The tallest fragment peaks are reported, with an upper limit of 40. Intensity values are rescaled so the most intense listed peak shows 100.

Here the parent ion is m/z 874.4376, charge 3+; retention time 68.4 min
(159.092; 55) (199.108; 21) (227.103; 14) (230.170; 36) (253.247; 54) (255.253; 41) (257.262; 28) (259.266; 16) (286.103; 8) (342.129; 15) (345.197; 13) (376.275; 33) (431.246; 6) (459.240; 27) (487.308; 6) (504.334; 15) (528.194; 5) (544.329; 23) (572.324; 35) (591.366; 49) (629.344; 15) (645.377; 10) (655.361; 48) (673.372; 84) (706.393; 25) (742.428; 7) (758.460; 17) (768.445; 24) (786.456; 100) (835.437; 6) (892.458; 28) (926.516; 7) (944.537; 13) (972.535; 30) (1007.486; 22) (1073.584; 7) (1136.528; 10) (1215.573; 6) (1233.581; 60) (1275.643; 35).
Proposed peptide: (tmt)-DNLTLWTSDIPEDGEDSQK(tmt)
Posterior probability: 0.99
Competing matches: none found
Mods: a TMT 6/10/11-plex tag on the N-terminus and a TMT 6/10/11-plex tag on K19
Mass error: -0.0 ppm
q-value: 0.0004
Organism: Pisum sativum
Order not shown by the fragments: S8-D9
Interpreted peaks: 159.092 -> Imm-W; 199.108 -> internal PE-CO; 227.103 -> internal PE; 230.170 -> intact tag; 342.129 -> internal PED; 345.197 -> b1; 376.275 -> y1; 431.246 -> a2; 459.240 -> b2; 487.308 -> y2-NH3; 504.334 -> y2; 528.194 -> internal PEDGE; 544.329 -> a3; 572.324 -> b3; 591.366 -> y3; 645.377 -> a4; 655.361 -> b4-H2O; 673.372 -> b4; 706.393 -> y4; 758.460 -> a5; 768.445 -> b5-H2O; 786.456 -> b5; 835.437 -> y5; 892.458 -> y6; 944.537 -> a6; 972.535 -> b6; 1007.486 -> y7; 1073.584 -> b7; 1136.528 -> y8; 1215.573 -> y9-H2O; 1233.581 -> y9; 1275.643 -> b9

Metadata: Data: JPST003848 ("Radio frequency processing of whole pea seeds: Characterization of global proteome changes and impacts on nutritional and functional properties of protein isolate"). The sample originates from Lathyrus oleraceus subsp. oleraceus. The sample: material: seed protein isolate. Proteolysis was carried out with trypsin. The mass spectrometer used for acquisition was Q Exactive.